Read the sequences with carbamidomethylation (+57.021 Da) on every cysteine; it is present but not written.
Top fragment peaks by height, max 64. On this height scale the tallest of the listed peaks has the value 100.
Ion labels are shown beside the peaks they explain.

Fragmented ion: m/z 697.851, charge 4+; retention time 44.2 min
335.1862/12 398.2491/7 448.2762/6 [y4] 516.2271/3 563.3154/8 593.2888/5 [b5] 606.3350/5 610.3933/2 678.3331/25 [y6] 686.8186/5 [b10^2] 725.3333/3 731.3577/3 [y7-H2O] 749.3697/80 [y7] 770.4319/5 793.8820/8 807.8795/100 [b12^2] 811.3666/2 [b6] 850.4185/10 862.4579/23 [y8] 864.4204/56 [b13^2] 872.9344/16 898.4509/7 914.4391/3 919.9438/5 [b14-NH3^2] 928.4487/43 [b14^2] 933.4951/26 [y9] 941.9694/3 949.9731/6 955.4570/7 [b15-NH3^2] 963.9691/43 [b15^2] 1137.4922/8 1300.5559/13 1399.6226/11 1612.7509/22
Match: SKVYDW[+31.9898]FEERLEIQAIADDITSK
Match probability: 90%
Chemical formula: C124H190N30O43
Calculated mass: 2787.3603 Da
Explained intensity: 74%
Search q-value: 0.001
From protein: Cytochrome b6 (petB, P56773)

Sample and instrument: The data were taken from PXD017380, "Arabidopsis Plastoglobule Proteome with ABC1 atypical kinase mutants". The specimen is from Arabidopsis thaliana. The sample: strain: Col-0; time: 2.5 weeks growth; medium: soil, 16 hour photoperiod. The proteins had been digested by trypsin. Instrument of acquisition: Q Exactive.